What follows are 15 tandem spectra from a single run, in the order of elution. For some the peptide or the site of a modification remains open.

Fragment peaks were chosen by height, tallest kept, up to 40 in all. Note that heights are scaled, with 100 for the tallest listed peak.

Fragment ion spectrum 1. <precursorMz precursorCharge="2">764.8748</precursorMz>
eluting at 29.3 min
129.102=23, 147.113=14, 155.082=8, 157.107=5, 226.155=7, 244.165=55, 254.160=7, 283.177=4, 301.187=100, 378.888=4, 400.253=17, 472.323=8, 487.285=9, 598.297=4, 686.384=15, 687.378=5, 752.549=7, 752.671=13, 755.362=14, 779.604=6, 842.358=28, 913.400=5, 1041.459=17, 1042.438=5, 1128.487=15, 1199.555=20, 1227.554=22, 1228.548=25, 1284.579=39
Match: RPSQEEDAQSVGPK picked at isotope +1, 99%
Mods: none
Theoretical neutral mass: 1526.7325 Da
Share of listed intensity explained: 90%
Cleavages seen: 9 of 13
Order not fixed by the main ion series: R1-P2, S3-E5, E6-D7
Peaks accounted for: y3 = 301.187; y2 = 244.165; b12 = 1284.579; b7 = 842.358; b11 iso1 = 1228.548; y1-H2O = 129.102; b11 = 1227.554; a11 = 1199.555; b9 = 1041.459; y4 = 400.253; y7 = 686.384; b10 = 1128.487; precursor-H2O++ = 755.362; y1 = 147.113; y5 = 487.285; GP internal = 155.082; y2-H2O = 226.155; b2 = 254.160; b8 = 913.400; b5 = 598.297; y3-H2O = 283.177

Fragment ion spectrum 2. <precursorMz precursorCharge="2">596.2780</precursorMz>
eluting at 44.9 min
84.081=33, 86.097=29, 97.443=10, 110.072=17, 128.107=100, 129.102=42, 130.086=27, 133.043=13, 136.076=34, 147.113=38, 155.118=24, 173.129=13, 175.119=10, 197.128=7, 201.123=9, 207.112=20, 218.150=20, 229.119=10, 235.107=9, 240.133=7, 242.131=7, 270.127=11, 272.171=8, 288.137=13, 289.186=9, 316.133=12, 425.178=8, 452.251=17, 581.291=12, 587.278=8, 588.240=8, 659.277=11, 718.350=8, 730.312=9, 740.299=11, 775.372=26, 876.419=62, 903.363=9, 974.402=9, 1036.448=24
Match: [Acetyl]-LC[Carbamidomethyl]TGHEYAAK, 90%
Mods: acetylation on the N-terminus and carbamidomethylation on C2
Theoretical neutral mass: 1190.5390 Da
Share of listed intensity explained: 81%
Cleavages seen: 9 of 9
Order not fixed by the main ion series: none
Peaks accounted for: a1 = 128.107; y8 = 876.419; y1-H2O = 129.102; y1 = 147.113; imm(Y) = 136.076; imm(K-NH3) = 84.081; imm(L/I) = 86.097; y1-NH3 = 130.086; y7 = 775.372; y9 = 1036.448; YA-CO internal = 207.112; y2 = 218.150; y4 = 452.251; imm(H) = 110.072; imm(C(cam)) = 133.043; a2 = 288.137; y5 = 581.291; b2 = 316.133; b6 = 740.299; y2-NH3 = 201.123; y3 = 289.186; b7 = 903.363; YA internal = 235.107; b8 = 974.402; y6 = 718.350; TGHE internal = 425.178

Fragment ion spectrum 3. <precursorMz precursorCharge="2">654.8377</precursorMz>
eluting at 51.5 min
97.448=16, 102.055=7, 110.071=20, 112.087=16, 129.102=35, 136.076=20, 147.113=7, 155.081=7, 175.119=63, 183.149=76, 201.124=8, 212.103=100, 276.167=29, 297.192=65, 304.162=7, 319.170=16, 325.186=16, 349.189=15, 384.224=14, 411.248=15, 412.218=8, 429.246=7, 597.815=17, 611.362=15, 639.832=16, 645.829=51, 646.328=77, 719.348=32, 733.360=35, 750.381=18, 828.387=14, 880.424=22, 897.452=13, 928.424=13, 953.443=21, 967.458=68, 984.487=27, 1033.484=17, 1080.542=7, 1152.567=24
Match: GGPISFSSSR[Methyl]SGR, 50%
Peaks accounted for: b3 = 212.103; precursor-H2O++ iso1 = 646.328; y9-NH3 = 967.458; a4 = 297.192; y1 = 175.119; precursor-H2O++ = 645.829; b8 = 733.360; y9 = 984.487; y8-NH3 = 880.424; y7 = 750.381; y11++ = 597.815; b4 = 325.186; y3 = 319.170; imm(R-NH3) = 112.087; a5 = 384.224; y8 = 897.452; IS internal = 201.124; b5 = 412.218; y10-NH3 = 1080.542; GP internal = 155.081

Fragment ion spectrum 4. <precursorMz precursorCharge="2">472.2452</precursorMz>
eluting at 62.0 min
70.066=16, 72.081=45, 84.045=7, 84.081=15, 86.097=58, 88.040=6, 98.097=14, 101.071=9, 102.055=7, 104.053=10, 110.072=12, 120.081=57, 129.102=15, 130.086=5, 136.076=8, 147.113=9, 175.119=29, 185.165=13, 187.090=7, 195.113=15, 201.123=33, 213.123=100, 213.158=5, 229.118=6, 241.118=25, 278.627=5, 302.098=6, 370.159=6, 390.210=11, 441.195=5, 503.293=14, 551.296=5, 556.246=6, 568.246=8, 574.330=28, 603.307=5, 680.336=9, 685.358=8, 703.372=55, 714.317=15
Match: [Delta:H(2)C(2)]-DVEALSQR, 80%
Peaks accounted for: a2 = 213.123; imm(L/I) = 86.097; y6 = 703.372; imm(V) = 72.081; LS internal = 201.123; y1 = 175.119; y5 = 574.330; b2 = 241.118; y4 = 503.293; y3 = 390.210; imm(Q) = 101.071; y6-H2O = 685.358; imm(E-H2O) = 84.045; imm(E) = 102.055; VE internal = 229.118; b3 = 370.159; imm(D) = 88.040; b4 = 441.195

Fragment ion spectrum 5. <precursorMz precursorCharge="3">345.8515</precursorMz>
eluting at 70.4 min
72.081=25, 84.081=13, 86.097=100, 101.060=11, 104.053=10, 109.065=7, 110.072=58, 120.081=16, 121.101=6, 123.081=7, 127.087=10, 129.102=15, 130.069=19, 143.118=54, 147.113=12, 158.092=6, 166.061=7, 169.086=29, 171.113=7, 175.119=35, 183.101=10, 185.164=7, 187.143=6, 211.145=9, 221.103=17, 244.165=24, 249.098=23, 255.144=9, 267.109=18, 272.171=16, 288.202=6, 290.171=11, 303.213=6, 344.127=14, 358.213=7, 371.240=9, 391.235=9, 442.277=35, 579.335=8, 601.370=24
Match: [Delta:H(2)C(2)]-MADLHAVPR, 90%
Mods: an acetaldehyde adduct on the N-terminus
Theoretical neutral mass: 1034.5331 Da
Share of listed intensity explained: 58%
Cleavages seen: 6 of 8
Order not fixed by the main ion series: M1-D3
Peaks accounted for: imm(L/I) = 86.097; imm(H) = 110.072; AV-CO internal = 143.118; y4 = 442.277; y1 = 175.119; imm(V) = 72.081; a1 = 130.069; y2 = 272.171; b3 = 344.127; y5++ = 290.171; imm(M) = 104.053; y2-NH3 = 255.144; y3 = 371.240; y5 = 579.335; AV internal = 171.113; y1-NH3 = 158.092

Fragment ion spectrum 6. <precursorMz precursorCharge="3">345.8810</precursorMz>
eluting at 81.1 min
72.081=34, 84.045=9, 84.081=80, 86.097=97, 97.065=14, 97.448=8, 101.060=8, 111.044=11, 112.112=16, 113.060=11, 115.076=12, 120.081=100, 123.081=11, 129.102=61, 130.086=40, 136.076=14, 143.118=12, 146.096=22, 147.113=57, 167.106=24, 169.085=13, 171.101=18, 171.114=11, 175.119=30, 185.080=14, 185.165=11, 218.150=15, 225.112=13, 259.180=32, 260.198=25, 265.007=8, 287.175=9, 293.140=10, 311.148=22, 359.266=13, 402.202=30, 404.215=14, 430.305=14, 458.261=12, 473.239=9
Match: KLSEFAVLK picked at isotope +1, 99%
Mods: none
Theoretical neutral mass: 1033.6172 Da
Share of listed intensity explained: 58%
Cleavages seen: 5 of 8
Order not fixed by the main ion series: K1-E4
Peaks accounted for: imm(F) = 120.081; imm(L/I) = 86.097; imm(K-NH3) = 84.081; y1-H2O = 129.102; y1 = 147.113; y1-NH3 = 130.086; imm(V) = 72.081; y2 = 260.198; y4 = 430.305; y3 = 359.266; AV-CO internal = 143.118; b4 = 458.261; AV internal = 171.114; imm(E-H2O) = 84.045

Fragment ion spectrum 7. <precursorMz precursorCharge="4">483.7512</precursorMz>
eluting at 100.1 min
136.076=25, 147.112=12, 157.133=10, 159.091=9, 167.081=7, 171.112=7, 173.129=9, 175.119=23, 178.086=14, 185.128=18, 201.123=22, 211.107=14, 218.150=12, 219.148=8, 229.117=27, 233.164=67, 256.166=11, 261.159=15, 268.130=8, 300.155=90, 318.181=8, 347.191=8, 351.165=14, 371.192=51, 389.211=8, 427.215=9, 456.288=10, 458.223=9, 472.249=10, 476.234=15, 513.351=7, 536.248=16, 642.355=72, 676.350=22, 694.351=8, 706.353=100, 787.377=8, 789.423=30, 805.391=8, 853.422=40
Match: [Acetyl]-KKVDDDLGTIESLEEAK, 40%
Peaks accounted for: y6 = 676.350; y2-NH3 = 201.123; y4 = 476.234; y1 = 147.112; y2 = 218.150; y4-H2O = 458.223; y7 = 805.391; y3 = 347.191; y7-H2O = 787.377; b1 = 171.112

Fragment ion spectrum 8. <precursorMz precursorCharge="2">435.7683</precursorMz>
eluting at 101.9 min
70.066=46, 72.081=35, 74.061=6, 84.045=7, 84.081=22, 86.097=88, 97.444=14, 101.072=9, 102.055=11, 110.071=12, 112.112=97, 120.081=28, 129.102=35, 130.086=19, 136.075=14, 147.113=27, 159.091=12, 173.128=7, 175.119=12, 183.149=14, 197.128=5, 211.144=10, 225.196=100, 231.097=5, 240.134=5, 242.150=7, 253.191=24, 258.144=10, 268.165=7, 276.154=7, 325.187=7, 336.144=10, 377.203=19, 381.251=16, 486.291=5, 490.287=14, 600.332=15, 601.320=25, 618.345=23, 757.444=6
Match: [Delta:H(2)C(2)]-LLQLTEK, 65%
Peaks accounted for: a2 = 225.196; a1 = 112.112; imm(L/I) = 86.097; y1-H2O = 129.102; y1 = 147.113; y5-NH3 = 601.320; b2 = 253.191; y5 = 618.345; imm(K-NH3) = 84.081; y3 = 377.203; y1-NH3 = 130.086; b3 = 381.251; y5-H2O = 600.332; y4 = 490.287; imm(E) = 102.055; y2-H2O = 258.144; imm(Q) = 101.072; LQ internal = 242.150; y2 = 276.154; imm(E-H2O) = 84.045; imm(T) = 74.061; TE internal = 231.097

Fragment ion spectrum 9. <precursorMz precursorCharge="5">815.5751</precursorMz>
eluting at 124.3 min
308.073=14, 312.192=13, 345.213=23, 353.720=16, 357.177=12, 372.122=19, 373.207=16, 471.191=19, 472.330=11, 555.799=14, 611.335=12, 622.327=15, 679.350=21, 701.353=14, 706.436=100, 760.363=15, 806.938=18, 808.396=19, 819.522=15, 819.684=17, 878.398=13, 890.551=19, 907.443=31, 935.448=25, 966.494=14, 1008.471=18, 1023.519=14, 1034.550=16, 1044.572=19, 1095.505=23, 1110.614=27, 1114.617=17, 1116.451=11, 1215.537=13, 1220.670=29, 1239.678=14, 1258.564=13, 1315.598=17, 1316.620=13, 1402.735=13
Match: KEQEASKESESSDHPPMVSEEDISVGYSTFQDC[Carbamidomethyl]LPK picked at isotope +3, 60%
Peaks accounted for: y7 = 907.443; y9 = 1095.505; y8 = 1008.471; y11 = 1315.598; b22+++ = 819.684; y6 = 760.363; y10 = 1258.564; b11-H2O = 1215.537

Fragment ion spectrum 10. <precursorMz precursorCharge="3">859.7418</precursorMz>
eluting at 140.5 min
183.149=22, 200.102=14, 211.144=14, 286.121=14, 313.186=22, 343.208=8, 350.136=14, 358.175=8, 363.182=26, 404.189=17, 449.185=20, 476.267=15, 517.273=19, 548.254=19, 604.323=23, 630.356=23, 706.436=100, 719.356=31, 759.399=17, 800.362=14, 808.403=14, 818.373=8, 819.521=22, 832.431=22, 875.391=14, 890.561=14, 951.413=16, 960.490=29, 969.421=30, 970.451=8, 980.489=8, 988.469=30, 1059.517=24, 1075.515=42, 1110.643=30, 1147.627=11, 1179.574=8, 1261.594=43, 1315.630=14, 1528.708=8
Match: YTEHSTVGLAQQWDQLDQLGMR picked at isotope +1, 85%
Mods: none
Theoretical neutral mass: 2575.2125 Da
Share of listed intensity explained: 45%
Cleavages seen: 12 of 21
Order not fixed by the main ion series: Y1-V7, G20-R22
Peaks accounted for: y10 = 1261.594; y9 = 1075.515; y6 = 719.356; b9 = 988.469; y8 = 960.490; y3 = 363.182; b10 = 1059.517; y5 = 604.323; LAQ internal = 313.186; y7 = 832.431; y4 = 476.267; b8 = 875.391; AQ internal = 200.102; b7-H2O = 800.362; b12 = 1315.630; b7 = 818.373; b9-H2O = 970.451

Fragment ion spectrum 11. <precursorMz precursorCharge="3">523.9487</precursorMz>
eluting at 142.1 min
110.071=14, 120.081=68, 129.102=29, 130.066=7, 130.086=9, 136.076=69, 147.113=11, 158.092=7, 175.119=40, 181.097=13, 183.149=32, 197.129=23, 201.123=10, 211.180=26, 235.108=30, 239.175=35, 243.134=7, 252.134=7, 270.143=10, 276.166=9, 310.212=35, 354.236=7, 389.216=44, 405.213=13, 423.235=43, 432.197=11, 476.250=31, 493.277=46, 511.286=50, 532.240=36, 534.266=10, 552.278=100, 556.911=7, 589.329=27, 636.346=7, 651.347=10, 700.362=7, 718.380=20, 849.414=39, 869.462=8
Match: [Delta:H(2)C(2)]-VLASNPIMESIGNAK, 90%
Mods: an acetaldehyde adduct on the N-terminus
Theoretical neutral mass: 1568.8232 Da
Share of listed intensity explained: 38%
Cleavages seen: 8 of 14
Order not fixed by the main ion series: V1-L2, S4-N5, P6-I7, S10-I11, G12-A14
Peaks accounted for: b5 = 511.286; b5-H2O = 493.277; y4 = 389.216; y8 = 849.414; b3 = 310.212; b2 = 239.175; y1-H2O = 129.102; y6 = 589.329; a2 = 211.180; y7 = 718.380; y1 = 147.113; y2-NH3 = 201.123; y1-NH3 = 130.086; y7-H2O = 700.362

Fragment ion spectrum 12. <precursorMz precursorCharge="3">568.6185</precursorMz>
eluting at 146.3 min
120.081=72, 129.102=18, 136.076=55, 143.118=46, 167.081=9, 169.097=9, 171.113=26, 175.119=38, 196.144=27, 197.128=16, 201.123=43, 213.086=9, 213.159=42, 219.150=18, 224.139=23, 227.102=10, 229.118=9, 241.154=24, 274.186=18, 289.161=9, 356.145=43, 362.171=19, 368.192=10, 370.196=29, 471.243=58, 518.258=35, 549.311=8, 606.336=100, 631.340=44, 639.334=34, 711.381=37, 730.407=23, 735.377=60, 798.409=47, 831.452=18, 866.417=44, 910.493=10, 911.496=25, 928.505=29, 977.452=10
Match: [Delta:H(2)C(2)]-TLETPAAQMEGFLNR, 85%
Mods: an acetaldehyde adduct on the N-terminus
Theoretical neutral mass: 1702.8349 Da
Share of listed intensity explained: 45%
Cleavages seen: 10 of 14
Order not fixed by the main ion series: T1-L2, P5-A6, A7-Q8, F12-L13
Peaks accounted for: y5 = 606.336; imm(F) = 120.081; y6 = 735.377; b4 = 471.243; y7 = 866.417; a2 = 213.159; y1 = 175.119; b6 = 639.334; b3 = 370.196; b2 = 241.154; y6++ = 368.192; y8-NH3 = 977.452; PA internal = 169.097; y2 = 289.161; y4 = 549.311

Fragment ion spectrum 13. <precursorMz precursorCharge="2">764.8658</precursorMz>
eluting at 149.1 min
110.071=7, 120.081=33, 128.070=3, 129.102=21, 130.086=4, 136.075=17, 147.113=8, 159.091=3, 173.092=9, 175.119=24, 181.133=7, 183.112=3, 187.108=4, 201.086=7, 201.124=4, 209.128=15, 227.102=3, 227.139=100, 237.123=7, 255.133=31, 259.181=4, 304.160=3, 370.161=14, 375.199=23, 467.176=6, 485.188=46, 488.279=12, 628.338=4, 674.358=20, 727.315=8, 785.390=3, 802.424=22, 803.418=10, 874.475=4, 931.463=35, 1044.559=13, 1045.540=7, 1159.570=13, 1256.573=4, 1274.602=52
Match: [Delta:H(2)C(2)]-EVDDLEQWIAER, 85%
Mods: an acetaldehyde adduct on the N-terminus
Theoretical neutral mass: 1527.7205 Da
Share of listed intensity explained: 74%
Cleavages seen: 10 of 11
Order not fixed by the main ion series: E1-V2
Peaks accounted for: a2 = 227.139; y10 = 1274.602; b4 = 485.188; y7 = 931.463; b2 = 255.133; y1 = 175.119; y3 = 375.199; y6 = 802.424; y5 = 674.358; b3 = 370.161; y9 = 1159.570; y8 = 1044.559; y4 = 488.279; AE-CO internal = 173.092; b6 = 727.315; AE internal = 201.086; b2-H2O = 237.123; b4-H2O = 467.176; imm(W) = 159.091; a1 = 128.070; y2 = 304.160; y6-NH3 = 785.390

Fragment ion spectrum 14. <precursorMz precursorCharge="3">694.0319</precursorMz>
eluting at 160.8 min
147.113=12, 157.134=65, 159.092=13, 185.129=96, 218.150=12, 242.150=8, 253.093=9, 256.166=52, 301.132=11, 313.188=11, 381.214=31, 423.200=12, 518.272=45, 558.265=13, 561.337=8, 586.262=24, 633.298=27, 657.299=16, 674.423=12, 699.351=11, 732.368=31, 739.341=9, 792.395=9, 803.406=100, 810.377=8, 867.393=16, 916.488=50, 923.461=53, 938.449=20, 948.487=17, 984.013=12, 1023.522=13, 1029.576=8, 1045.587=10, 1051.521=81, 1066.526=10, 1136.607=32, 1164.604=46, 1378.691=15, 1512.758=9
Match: IAALQAFADQLIAVDHYAK with a sodium ion in place of a proton (+21.982 Da) (unlocalised), 90%
Peaks accounted for: y7 = 803.406; b2 = 185.129; b10 = 1051.521; a2 = 157.134; b9 = 923.461; b3 = 256.166; y8 = 916.488; b11 = 1164.604; y4 = 518.272; a11 = 1136.607; y3 = 381.214; y6 = 732.368; y5 = 633.298; y17++ = 948.487; a10 = 1023.522; y1 = 147.113; y2 = 218.150; AVDH internal = 423.200; y18++ = 984.013; HY internal = 301.132; ALQ internal = 313.188; y13 = 1512.758; y14++ = 792.395; DH internal = 253.093; LQ internal = 242.150; y9 = 1029.576

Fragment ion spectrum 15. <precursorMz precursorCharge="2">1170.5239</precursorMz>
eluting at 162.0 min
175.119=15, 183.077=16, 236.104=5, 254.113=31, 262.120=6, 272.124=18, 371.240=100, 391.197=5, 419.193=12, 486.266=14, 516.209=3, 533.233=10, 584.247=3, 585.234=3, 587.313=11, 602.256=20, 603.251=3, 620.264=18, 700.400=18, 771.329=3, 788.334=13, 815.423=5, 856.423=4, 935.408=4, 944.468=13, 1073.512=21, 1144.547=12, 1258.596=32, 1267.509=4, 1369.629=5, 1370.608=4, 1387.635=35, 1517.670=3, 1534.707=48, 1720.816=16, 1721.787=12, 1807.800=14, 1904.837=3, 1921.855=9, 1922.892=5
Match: [Acetyl]-ASAFNSWFENAEEDLTDPVR, 80%
Peaks accounted for: y3 = 371.240; y13 = 1534.707; y12 = 1387.635; y11 = 1258.596; b3-H2O = 254.113; y9 = 1073.512; b6-H2O = 602.256; b3 = 272.124; y6 = 700.400; b6 = 620.264; b2-H2O = 183.077; y1 = 175.119; y15 = 1807.800; y4 = 486.266; y8 = 944.468; b7-H2O = 788.334; y10 = 1144.547; b4 = 419.193; y5 = 587.313; b5 = 533.233; y16 = 1921.855; FN internal = 262.120; y7 = 815.423; a4 = 391.197; y12-H2O = 1369.629; y12-NH3 = 1370.608; b8-H2O = 935.408; y16-NH3 = 1904.837; y13-NH3 = 1517.670; b5-NH3 = 516.209

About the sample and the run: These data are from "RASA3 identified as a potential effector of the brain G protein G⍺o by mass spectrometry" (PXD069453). The sample under study is from Mus musculus. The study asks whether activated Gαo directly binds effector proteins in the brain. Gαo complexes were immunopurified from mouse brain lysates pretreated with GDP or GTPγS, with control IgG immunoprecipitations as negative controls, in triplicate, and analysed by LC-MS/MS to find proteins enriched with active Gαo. Whole brain lysate pretreated with GDP or GTPγS; anti-Gαo or control IgG crosslinked-bead IP; short SDS-PAGE gel plug, in-gel trypsin digestion; nanoACQUITY UPLC C18, Q Exactive Plus DDA HCD. Recorded for this sample: material: whole brain lysate immunoprecipitate; treatment: control IgG IP; extract: gel plug in-gel tryptic digest. Proteins were subjected to digestion with trypsin. The peptide ions were fragmented by HCD; the mass spectrometer was Q Exactive Plus.